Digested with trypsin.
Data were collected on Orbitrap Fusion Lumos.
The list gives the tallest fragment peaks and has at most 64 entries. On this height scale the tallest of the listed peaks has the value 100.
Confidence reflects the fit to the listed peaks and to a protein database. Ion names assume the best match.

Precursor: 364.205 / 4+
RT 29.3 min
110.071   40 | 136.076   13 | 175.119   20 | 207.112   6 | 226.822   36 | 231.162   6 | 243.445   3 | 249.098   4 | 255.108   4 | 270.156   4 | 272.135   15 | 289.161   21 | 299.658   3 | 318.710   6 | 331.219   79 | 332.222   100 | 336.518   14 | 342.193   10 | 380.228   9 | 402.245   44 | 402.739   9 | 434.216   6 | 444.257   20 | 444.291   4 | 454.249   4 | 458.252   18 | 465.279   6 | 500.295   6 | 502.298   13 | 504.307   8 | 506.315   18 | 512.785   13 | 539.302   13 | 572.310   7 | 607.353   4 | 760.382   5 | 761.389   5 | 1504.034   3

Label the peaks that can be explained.
175.119	y1
289.161	y2
402.245	y3
539.302	y4
270.156	y4(2+)
231.162	b1(2+)
458.252	b4(2+)
272.135	y2-NH3
607.353	b2-NH3
110.071	imm(H)
136.076	imm(Y)

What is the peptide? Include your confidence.
(+304.21)-RYYQHLNR 0.99

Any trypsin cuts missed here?
Yes, 1; the enzyme did not cut after R1.

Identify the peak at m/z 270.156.
Ion: y4(2+). m/z: 270.156. Corresponds to the last 4 residues (HLNR), charge 2+.

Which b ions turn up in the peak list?
b1 and b4.

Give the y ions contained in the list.
y1, y2, y3 and y4.